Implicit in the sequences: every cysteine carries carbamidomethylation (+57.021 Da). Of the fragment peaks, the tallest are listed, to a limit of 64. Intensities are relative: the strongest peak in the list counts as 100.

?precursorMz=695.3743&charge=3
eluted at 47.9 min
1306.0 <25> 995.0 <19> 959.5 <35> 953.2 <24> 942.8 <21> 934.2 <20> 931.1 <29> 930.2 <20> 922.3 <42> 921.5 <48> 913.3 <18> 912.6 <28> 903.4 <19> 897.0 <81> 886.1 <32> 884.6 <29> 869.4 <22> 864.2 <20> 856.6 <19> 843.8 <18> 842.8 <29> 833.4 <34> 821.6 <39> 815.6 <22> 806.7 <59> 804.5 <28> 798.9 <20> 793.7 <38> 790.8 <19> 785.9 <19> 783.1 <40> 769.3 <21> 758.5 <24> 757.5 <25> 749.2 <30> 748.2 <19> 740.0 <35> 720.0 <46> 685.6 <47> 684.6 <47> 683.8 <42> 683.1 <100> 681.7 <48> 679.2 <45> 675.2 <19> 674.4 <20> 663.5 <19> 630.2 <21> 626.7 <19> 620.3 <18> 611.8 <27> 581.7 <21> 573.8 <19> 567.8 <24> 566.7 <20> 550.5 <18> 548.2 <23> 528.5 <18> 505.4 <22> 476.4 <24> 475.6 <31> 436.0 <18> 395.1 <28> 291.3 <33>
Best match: QAEAVLATEGPLLIMAGAGSGK
Confidence: 90%
Next best: nothing close
Molecular formula: C90H154N24O30S
Cleavages seen: 5 of 21
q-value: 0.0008
Source protein: ATP-dependent DNA helicase (C8U37_10698, A0A2T5IMH2)
Position in protein: 15-36
Organism: Trichococcus patagoniensis
Order not shown by the fragments: Q1-V5, L6-A16, S20-K22
Peak labels: 291.3 = y3; 476.4 = y6; 793.7 = y17++; 833.4 = b17++; 869.4 = b18++

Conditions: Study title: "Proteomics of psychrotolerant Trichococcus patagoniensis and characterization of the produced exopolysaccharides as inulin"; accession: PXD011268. Derived from Trichococcus patagoniensis. The sample: strain: DSM 18806T; material: cells; treatment: growth at 30 °C; extract: French press lysate, in-gel tryptic digest; fraction: gel slice a. Proteins were digested with trypsin. MS instrument: LTQ Orbitrap | fragmentation: CID. Fragment tolerance: 0.5 m/z.